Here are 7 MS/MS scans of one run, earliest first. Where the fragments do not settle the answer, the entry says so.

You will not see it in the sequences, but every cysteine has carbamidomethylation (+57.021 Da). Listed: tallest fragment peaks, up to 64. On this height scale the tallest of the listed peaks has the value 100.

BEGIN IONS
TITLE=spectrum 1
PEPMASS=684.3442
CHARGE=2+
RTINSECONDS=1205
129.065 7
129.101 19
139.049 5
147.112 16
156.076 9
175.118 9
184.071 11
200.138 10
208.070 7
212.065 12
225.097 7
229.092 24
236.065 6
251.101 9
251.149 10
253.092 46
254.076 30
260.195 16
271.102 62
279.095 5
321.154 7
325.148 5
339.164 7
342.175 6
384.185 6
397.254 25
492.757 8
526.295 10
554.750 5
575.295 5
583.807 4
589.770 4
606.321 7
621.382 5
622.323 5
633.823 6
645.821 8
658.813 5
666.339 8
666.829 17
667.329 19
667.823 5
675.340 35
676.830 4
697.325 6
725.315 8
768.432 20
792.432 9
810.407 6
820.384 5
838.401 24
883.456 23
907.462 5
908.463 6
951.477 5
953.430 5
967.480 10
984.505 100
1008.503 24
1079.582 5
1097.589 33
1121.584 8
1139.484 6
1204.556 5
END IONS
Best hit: (ac)-NNITDNKEHLK, 0.80 or something unlisted, 0.20
Neutral mass: 1366.674 Da
Assignments: 129.065 [a1]; 129.101 [y1-H2O]; 147.112 [y1]; 251.149 [HL internal]; 253.092 [b2-H2O]; 254.076 [b2-NH3]; 260.195 [y2]; 271.102 [b2]; 384.185 [b3]; 397.254 [y3]; 492.757 [y8 2+]; 526.295 [y4]; 554.750 [b9 2+]; 606.321 [y10 2+]; 675.340 [p-H2O 2+]; 768.432 [y6]; 883.456 [y7]; 953.430 [b8-H2O]; 967.480 [y8-NH3]; 984.505 [y8]; 1079.582 [y9-H2O]; 1097.589 [y9]; 1204.556 [b10-NH3]

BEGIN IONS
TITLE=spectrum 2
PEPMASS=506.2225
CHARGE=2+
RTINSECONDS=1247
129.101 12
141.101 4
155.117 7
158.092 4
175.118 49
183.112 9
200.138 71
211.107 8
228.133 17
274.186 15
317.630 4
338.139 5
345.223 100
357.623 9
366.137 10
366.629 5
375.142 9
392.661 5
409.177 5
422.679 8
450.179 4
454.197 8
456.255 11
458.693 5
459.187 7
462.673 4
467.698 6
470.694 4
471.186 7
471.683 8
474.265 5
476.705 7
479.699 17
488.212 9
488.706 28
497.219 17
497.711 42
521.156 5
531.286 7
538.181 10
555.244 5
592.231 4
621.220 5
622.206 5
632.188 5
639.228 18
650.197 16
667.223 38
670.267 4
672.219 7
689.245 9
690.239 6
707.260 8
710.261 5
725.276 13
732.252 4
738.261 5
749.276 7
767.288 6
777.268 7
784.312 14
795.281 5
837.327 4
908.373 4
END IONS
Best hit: NINDGEAVR plus an aluminium ion in place of three protons (+23.958 Da), site not determined, 0.90
From protein: SusC-like TonB-dependent receptor (Fjoh_0403, A5FMY7)
Position in protein: 767-775
Neutral mass: 1010.430 Da
Assignments: 158.092 [y1-NH3]; 175.118 [y1]; 200.138 [a2]; 211.107 [b2-NH3]; 228.133 [b2]; 274.186 [y2]; 345.223 [y3]; 392.661 [y7 2+]; 456.255 [y4-H2O]; 474.265 [y4]; 497.219 [p-H2O 2+]; 497.711 [p-NH3 2+]; 521.156 [b5-NH3]; 531.286 [y5]; 538.181 [b5]; 639.228 [a6]; 650.197 [b6-NH3]; 667.223 [b6]; 670.267 [y6]; 710.261 [a7]; 738.261 [b7]; 767.288 [y7-NH3]; 784.312 [y7]; 837.327 [b8]

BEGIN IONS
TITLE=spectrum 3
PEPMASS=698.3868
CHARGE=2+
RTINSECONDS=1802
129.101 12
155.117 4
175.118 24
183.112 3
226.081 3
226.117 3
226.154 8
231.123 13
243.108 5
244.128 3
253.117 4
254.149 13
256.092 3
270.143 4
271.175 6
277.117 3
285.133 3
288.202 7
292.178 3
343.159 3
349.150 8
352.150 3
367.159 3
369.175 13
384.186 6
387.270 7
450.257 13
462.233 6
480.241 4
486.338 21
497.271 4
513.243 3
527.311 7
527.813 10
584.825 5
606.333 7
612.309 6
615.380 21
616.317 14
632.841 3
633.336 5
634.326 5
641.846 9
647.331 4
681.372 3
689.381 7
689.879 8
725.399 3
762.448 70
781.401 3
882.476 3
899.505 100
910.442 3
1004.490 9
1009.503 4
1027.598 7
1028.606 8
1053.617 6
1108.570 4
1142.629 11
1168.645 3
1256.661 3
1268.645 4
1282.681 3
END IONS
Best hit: unidentified
Neutral mass: 1394.759 Da

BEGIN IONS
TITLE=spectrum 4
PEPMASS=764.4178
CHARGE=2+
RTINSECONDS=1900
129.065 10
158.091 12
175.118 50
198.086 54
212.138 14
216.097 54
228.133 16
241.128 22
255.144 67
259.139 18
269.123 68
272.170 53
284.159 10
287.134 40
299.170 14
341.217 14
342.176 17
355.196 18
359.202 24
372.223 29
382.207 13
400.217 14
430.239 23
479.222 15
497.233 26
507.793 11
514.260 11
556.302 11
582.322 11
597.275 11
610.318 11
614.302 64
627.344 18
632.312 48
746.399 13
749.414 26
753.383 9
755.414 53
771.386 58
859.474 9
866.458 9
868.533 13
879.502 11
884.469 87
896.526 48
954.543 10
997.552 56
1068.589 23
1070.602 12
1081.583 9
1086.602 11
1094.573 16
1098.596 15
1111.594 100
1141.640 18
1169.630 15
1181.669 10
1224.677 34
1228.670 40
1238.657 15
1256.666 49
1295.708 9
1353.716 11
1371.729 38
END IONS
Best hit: AGSALNLLRW(ox)ASPR, 0.90
Modifications: oxidation on W10
Share of listed intensity explained: 84%
From protein: L-glutamate gamma-semialdehyde dehydrogenase (Fjoh_1753, A5FJ30)
Position in protein: 510-523
Neutral mass: 1526.821 Da
Assignments: 129.065 [b2]; 158.091 [y1-NH3]; 175.118 [y1]; 198.086 [b3-H2O]; 216.097 [b3]; 228.133 [LN internal]; 255.144 [y2-NH3]; 259.139 [a4]; 269.123 [b4-H2O]; 272.170 [y2]; 287.134 [b4]; 299.170 [ALN internal]; 341.217 [LNL internal]; 342.176 [y3-NH3]; 359.202 [y3]; 372.223 [a5]; 382.207 [b5-H2O]; 400.217 [b5]; 430.239 [y4]; 497.233 [b6-NH3]; 507.793 [y8 2+]; 514.260 [b6]; 556.302 [y9-NH3 2+]; 610.318 [b7-NH3]; 614.302 [y5-H2O]; 627.344 [b7]; 632.312 [y5]; 755.414 [p-H2O 2+]; 771.386 [y6-NH3]; 868.533 [a9]; 879.502 [b9-NH3]; 884.469 [y7-NH3]; 896.526 [b9]; 997.552 [y8-NH3]; 1070.602 [a10]; 1081.583 [b10-NH3]; 1098.596 [b10]; 1111.594 [y9-NH3]; 1141.640 [a11]; 1169.630 [b11]; 1224.677 [y10-NH3]; 1228.670 [a12]; 1238.657 [b12-H2O]; 1256.666 [b12]; 1295.708 [y11-NH3]; 1353.716 [b13]

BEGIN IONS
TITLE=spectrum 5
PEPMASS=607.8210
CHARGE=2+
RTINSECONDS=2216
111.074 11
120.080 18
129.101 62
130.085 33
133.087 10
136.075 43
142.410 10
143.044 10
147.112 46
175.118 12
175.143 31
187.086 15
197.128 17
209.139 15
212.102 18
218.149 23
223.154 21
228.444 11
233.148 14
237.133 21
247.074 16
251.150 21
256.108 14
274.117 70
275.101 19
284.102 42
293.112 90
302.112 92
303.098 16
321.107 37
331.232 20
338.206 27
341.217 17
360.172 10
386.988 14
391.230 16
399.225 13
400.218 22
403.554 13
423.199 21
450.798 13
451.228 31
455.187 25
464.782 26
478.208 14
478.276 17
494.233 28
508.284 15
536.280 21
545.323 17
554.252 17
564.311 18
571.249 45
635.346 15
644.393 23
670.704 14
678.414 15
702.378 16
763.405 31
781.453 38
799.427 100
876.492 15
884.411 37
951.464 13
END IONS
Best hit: (ac)-DYIHVVDLAK, 0.70 or something unlisted, 0.30
Neutral mass: 1213.627 Da
Assignments: 129.101 [y1-H2O]; 130.085 [y1-NH3]; 136.075 [Y immonium]; 147.112 [y1]; 218.149 [y2]; 293.112 [a2]; 303.098 [b2-H2O]; 321.107 [b2]; 331.232 [y3]; 391.230 [y7 2+]; 451.228 [HVVD internal]; 545.323 [y5]; 571.249 [b4]; 644.393 [y6]; 781.453 [y7]; 884.411 [b7]

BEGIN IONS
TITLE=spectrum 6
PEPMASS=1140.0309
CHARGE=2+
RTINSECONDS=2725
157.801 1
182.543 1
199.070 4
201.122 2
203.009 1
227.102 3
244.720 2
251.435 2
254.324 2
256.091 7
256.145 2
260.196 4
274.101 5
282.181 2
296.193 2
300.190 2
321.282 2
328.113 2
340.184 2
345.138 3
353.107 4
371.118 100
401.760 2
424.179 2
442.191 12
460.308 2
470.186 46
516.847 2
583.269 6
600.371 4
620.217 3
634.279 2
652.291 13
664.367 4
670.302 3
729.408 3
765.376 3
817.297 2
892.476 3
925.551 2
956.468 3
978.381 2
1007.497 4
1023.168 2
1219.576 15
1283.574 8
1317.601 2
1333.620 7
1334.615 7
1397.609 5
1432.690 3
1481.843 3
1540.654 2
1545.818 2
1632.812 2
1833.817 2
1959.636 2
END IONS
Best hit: (+26)-DGGDVISLVNPDDYEGM(ox)TVLK, 0.90
Modifications: an acetaldehyde adduct on the N-terminus and oxidation on M17
Share of listed intensity explained: 83%
From protein: SusC-like TonB-dependent receptor (Fjoh_4559, A5FB67)
Position in protein: 206-226
Neutral mass: 2278.047 Da
Assignments: 199.070 [b2]; 201.122 [IS internal]; 256.091 [b3]; 260.196 [y2]; 282.181 [VIS-H2O internal]; 300.190 [VIS internal]; 328.113 [PDD internal]; 353.107 [b4-H2O]; 371.118 [b4]; 442.191 [a5]; 460.308 [y4]; 470.186 [b5]; 583.269 [b6]; 600.371 [y6-CH4SO]; 620.217 [PDDYE internal]; 652.291 [b7-H2O]; 664.367 [y6]; 670.302 [b7]; 729.408 [y7-CH4SO]; 765.376 [b8-H2O]; 892.476 [y8-CH4SO]; 956.468 [y8]; 1007.497 [y9-CH4SO]; 1219.576 [y11-CH4SO]; 1283.574 [y11]; 1333.620 [y12-CH4SO]; 1334.615 [y12-CH4SO M+1]; 1397.609 [y12]; 1432.690 [y13-CH4SO]; 1632.812 [y15-CH4SO]

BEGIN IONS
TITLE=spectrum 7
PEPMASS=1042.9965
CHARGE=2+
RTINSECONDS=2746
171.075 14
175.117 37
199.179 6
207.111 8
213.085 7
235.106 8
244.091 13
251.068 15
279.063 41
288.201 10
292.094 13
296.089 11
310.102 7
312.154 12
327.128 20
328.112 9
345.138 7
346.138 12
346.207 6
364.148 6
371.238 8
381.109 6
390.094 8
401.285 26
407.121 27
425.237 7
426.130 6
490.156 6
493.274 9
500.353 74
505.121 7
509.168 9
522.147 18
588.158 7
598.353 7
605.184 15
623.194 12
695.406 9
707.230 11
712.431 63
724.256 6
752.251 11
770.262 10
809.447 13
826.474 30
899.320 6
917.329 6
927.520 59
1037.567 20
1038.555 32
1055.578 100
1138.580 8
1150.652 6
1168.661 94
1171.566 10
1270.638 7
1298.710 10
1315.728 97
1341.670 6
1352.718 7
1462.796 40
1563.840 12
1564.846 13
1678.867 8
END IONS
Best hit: DM(diox)QDTFFIQTNPDVLLR, 0.90
Modifications: dioxidation on M2
Share of listed intensity explained: 86%
From protein: Phenylalanine--tRNA ligase alpha subunit (pheS, A5FLW1)
Position in protein: 149-165
Neutral mass: 2083.978 Da
Assignments: 175.117 [y1]; 213.085 [PD internal]; 244.091 [QD internal]; 251.068 [a2]; 279.063 [b2]; 288.201 [y2]; 292.094 [M(diox)Q internal]; 312.154 [PDV internal]; 327.128 [NPD internal]; 345.138 [QDT internal]; 346.138 [DTF-H2O internal]; 364.148 [DTF internal]; 390.094 [b3-NH3]; 401.285 [y3]; 407.121 [b3]; 425.237 [PDVL internal]; 500.353 [y4]; 505.121 [b4-NH3]; 522.147 [b4]; 598.353 [y5-NH3]; 605.184 [b5-H2O]; 623.194 [b5]; 695.406 [y6-NH3]; 712.431 [y6]; 752.251 [b6-H2O]; 770.262 [b6]; 809.447 [y7-NH3]; 826.474 [y7]; 899.320 [b7-H2O]; 917.329 [b7]; 927.520 [y8]; 1037.567 [y9-H2O]; 1038.555 [y9-NH3]; 1055.578 [y9]; 1150.652 [y10-H2O]; 1168.661 [y10]; 1298.710 [y11-NH3]; 1315.728 [y11]; 1462.796 [y12]; 1563.840 [y13]; 1564.846 [y13 M+1]; 1678.867 [y14]

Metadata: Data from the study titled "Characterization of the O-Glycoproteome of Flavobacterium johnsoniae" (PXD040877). Source species: Flavobacterium johnsoniae UW101. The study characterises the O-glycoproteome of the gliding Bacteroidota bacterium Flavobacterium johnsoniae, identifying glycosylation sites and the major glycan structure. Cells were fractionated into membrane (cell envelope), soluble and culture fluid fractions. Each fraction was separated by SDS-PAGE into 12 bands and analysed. Sample details: strain: UW101; material: soluble fraction; extract: SDS-PAGE gel bands, trypsin digest. The protease here was trypsin. Measurements were performed with Orbitrap Fusion Lumos as the instrument.